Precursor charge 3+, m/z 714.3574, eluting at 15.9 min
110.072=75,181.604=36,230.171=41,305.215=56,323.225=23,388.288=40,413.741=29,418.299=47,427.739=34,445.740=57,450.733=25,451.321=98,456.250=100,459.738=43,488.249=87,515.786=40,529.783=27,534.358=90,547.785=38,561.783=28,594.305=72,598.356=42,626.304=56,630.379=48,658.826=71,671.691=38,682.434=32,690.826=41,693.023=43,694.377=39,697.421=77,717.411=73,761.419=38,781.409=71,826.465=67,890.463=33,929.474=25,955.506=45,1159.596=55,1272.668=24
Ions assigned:
- y1, 451.321
- y2, 598.356
- y3, 761.419
- y4, 890.463
- b1, 418.299
- b3, 694.377
- b4, 781.409
- b5^2+, 459.738
- b6^2+, 488.249
- b7^2+, 561.783
- b8^2+, 626.304
- b9^2+, 690.826
- y2-CH4SO, 534.358
- y3-CH4SO, 697.421
- y4-CH4SO, 826.465
- y5-CH4SO, 955.506
- y7-CH4SO, 1159.596
- b3-CH4SO, 630.379
- b4-CH4SO, 717.411
- b5-H2O^2+, 450.733
- parent-CH4SO^3+, 693.023
- immonium H, 110.072
- whole tag, 305.215
Rank 1: [+304.2071]-LM[+15.9949]ESHGFEEYM[+15.9949]K[+304.2071] (secure)
Theoretical neutral mass: 2140.0466 Da; Error: +1.8 ppm; Bond coverage: 10 of 11; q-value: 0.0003; Source protein: Fatty acid-binding protein 5 (Fabp5, Q05816); Residues: 13-24; Species: Mus musculus; Observed mass: 2140.050 Da

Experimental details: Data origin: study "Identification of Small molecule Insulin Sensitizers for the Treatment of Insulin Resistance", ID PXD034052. Organism: Mus musculus. Sample conditions: multiplex: pooled TMTpro-16plex channels of mixed experimental conditions. The sample was digested using trypsin. Recorded with HCD fragmentation (instrument: Orbitrap Eclipse).